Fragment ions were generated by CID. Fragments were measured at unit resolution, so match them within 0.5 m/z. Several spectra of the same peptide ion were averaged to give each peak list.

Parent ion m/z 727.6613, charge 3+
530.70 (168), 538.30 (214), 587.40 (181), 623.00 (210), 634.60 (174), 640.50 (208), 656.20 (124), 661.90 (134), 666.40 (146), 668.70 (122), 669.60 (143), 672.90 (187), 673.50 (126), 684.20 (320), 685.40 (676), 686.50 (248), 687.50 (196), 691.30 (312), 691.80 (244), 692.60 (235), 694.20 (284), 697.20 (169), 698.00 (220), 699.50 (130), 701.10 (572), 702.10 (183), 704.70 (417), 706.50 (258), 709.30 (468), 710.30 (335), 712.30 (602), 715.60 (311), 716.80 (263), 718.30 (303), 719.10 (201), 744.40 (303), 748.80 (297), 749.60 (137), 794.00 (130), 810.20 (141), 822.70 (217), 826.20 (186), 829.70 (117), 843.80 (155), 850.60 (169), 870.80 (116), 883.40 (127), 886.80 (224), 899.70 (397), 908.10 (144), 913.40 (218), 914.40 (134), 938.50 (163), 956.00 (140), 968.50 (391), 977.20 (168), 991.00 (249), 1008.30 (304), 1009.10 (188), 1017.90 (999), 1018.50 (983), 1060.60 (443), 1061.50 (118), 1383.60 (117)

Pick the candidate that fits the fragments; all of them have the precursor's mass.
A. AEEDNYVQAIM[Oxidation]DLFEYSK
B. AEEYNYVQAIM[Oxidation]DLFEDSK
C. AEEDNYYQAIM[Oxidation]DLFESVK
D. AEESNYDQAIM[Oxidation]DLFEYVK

AEESNYDQAIM[Oxidation]DLFEYVK, candidate D. In terms of matched b and y ions, the counts are 2 for A, 2 for B, 1 for C and 14 for D.

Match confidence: 99%
Assigned peaks: 538.30 y4, 587.40 y9 2+, 623.00 y10 2+, 634.60 b11 2+, 685.40 y5, 686.50 y5 isotope, 694.20 b6, 744.40 y12 2+, 748.80 b13 2+, 822.70 b14 2+, 826.20 y13 2+, 883.40 y14 2+, 886.80 b15 2+, 913.40 y7, 914.40 y7 isotope, 968.50 b16 2+, 991.00 y16 2+, 1008.30 b9, 1017.90 b17 2+, 1060.60 y8, 1061.50 y8 isotope, 1383.60 b12